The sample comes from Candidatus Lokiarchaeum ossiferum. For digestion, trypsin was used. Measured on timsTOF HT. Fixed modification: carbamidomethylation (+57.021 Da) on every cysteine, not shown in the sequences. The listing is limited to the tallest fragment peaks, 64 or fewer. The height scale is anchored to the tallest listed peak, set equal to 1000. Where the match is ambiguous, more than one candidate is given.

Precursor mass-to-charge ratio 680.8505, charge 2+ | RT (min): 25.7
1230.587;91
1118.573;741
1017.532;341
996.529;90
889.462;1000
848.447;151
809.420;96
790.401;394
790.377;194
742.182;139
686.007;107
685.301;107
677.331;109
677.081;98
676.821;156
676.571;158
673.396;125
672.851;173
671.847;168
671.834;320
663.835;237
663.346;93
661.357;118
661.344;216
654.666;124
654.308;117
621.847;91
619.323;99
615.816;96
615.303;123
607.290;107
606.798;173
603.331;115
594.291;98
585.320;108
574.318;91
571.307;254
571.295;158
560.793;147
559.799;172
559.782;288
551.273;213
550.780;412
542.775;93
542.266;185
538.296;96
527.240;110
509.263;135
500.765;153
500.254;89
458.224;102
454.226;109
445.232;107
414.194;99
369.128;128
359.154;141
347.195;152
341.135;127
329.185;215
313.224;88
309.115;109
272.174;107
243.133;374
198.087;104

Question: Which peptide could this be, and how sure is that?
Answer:
#1 IETQVESQVEAK [0.99]

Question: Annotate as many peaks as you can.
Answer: b2 243.13; y3-H2O 329.19; y3 347.20; ETQ internal 359.15; y8^2 445.23; b4-H2O 454.23; ETQV internal 458.22; y9-H2O^2 500.25; y9^2 509.26; y10-H2O^2 550.78; y10-NH3^2 551.27; y10^2 559.78; b5 571.31; y5 574.32; y11-H2O^2 615.30; y6 661.36; precursor-H2O^2 671.85; y7 790.40; y8 889.46; y9 1017.53; y10 1118.57; y11-NH3 1230.59

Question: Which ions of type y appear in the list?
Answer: y3, y5, y6, y7, y8, y9 and y10.

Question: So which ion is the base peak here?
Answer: That's y8 at m/z 889.462, in other words the last 8 residues (VESQVEAK), charge 1+.